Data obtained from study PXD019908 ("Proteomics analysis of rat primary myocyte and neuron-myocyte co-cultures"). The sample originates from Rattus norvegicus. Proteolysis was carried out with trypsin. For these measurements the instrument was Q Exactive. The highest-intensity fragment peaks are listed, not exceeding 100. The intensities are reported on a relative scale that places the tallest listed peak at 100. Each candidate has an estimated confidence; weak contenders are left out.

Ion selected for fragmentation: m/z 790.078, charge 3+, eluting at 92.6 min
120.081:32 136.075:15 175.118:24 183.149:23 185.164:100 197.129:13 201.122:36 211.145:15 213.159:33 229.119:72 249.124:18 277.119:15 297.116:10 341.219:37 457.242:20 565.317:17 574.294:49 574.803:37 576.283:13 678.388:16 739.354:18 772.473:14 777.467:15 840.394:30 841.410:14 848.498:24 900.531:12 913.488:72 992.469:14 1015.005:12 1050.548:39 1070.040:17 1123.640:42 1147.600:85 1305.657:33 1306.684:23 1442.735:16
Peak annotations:
* 136.08 = imm. Y
* 175.12 = y1+
* 183.15 = internal PL-CO
* 185.16 = a2+
* 211.15 = internal PL
* 213.16 = b2+
* 341.22 = b3+
* 574.29 = y9++
* 576.28 = y4+
* 739.35 = y5+
* 840.39 = y6+
* 1050.55 = y8+
* 1070.04 = y18-NH3++
* 1147.60 = y9+
* 1305.66 = y11+
* 1442.74 = y12+
Top hit: LVQLQC[Carbamidomethyl]LAHGTPPLTYQWSR
Confidence: secure
Chemical formula: C107H166N30O29S; Calculated mass: 2367.2158 Da; Matched intensity: 51%